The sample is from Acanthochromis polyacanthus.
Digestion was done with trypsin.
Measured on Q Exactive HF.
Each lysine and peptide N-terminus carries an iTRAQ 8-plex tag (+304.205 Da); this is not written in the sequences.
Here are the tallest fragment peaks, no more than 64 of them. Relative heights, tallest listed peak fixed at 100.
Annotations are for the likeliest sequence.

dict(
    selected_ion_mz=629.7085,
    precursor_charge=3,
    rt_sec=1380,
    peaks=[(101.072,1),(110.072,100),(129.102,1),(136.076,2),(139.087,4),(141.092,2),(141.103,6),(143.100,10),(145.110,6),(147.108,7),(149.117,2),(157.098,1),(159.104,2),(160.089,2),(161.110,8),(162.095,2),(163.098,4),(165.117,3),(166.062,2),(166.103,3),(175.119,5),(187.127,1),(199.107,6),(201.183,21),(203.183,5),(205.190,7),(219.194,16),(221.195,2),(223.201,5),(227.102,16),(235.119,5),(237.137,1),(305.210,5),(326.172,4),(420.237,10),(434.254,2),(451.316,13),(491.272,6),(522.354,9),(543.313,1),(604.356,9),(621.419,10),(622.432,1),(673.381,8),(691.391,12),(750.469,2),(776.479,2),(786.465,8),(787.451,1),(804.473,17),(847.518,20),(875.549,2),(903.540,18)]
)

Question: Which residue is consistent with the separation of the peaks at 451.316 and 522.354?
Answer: Gap of 71.038 observed, consistent with residue mass 71.037 for alanine (A).

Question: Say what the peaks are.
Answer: [(451.316, "y1 +K"), (522.354, "y2 +A"), (621.419, "y3 +V"), (750.469, "y4 +E"), (847.518, "y5 +P"), (420.237, "b1 +D"), (491.272, "b2 +A"), (604.356, "b3 +L"), (691.391, "b4 +S"), (804.473, "b5 +L"), (903.540, "b6 +V"), (673.381, "b4-H2O"), (786.465, "b5-H2O"), (776.479, "a5"), (875.549, "a6"), (199.107, "internal PE-CO"), (227.102, "internal PE"), (235.119, "internal HP"), (326.172, "internal PEV"), (110.072, "immonium H"), (305.210, "cleaved tag")]

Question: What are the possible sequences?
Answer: DALSLVHPEVAK - 0.99

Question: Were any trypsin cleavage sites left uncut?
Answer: No.

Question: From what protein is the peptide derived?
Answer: Arsenite methyltransferase (A0A3Q1FLX3), residues 47 to 58 (not unique: other genes encoding it, 1).